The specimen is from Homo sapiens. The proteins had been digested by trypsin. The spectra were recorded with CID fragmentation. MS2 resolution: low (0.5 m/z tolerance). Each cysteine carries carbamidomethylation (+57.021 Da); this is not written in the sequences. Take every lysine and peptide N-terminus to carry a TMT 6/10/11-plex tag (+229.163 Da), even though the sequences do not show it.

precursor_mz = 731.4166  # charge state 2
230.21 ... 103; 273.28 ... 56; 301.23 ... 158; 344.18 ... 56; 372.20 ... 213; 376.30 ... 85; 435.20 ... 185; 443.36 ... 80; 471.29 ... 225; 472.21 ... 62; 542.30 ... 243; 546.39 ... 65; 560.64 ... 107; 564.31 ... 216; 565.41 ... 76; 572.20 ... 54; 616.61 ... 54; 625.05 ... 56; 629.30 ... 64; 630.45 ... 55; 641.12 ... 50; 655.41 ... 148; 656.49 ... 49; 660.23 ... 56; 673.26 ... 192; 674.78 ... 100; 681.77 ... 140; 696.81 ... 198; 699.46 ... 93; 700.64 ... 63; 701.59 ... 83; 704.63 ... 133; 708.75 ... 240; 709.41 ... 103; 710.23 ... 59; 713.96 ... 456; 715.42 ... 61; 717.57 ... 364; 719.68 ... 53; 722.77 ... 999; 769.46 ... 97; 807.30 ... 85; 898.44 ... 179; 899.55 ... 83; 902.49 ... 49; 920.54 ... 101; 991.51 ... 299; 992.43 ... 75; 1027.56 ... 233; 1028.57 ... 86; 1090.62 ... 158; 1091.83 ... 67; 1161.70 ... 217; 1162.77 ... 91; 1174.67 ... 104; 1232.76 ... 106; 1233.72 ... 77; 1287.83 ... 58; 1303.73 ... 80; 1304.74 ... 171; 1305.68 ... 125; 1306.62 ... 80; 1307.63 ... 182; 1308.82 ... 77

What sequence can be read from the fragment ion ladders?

Precursor m/z = 731.4166, charge = 2+, neutral mass = 1460.819 Da.

y series, read from the C-terminus, beginning at water plus a proton (19.018):
y(n) 435.20: +416.18 = unidentified residues
y(n) 564.31: +129.11 = E
y(n) 807.30: +242.99 = tentatively D + Q, or E + N, or G + W, or R + S, order unknown
y(n) 920.54: +113.24 = L/I
y(n) 991.51: +70.97 = A
y(n) 1090.62: +99.11 = V
y(n) 1161.70: +71.08 = A
Whole peptide (MH+) minus the last y ion: 300.13 = A with the terminal +229.16

Take a proton (1.007) as the start and read the b series from the N-terminus:
b1 301.23: +300.22 = A with the terminal +229.16
b2 372.20: +70.97 = A
b3 471.29: +99.09 = V
b4 542.30: +71.01 = A
b5 655.41: +113.11 = L/I
b6 769.46: +114.05 = N
b7 898.44: +128.98 = E
b8 1027.56: +129.12 = E
b9 1174.67: +147.11 = F
b10 1287.83: +113.16 = L/I
Subtract the last b ion from the whole peptide (MH+, less water): 155.99 = R

Matched to AAVALNEEFLR, 1460.819 Da calc. The ladders do not distinguish L from I.

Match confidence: secure, 99%
Identified fragments: 273.28 (a1), 301.23 (b1), 344.18 (a2), 372.20 (b2), 435.20 (y3), 443.36 (a3), 471.29 (b3), 472.21 (b3 M+1), 542.30 (b4), 564.31 (y4), 565.41 (y4 M+1), 655.41 (b5), 656.49 (b5 M+1), 722.77 (prec-H2O(2+)), 769.46 (b6), 807.30 (y6), 898.44 (b7), 899.55 (b7 M+1), 902.49 (y7-H2O), 920.54 (y7), 991.51 (y8), 992.43 (y8 M+1), 1027.56 (b8), 1028.57 (b8 M+1), 1090.62 (y9), 1161.70 (y10), 1162.77 (y10 M+1), 1174.67 (b9), 1287.83 (b10)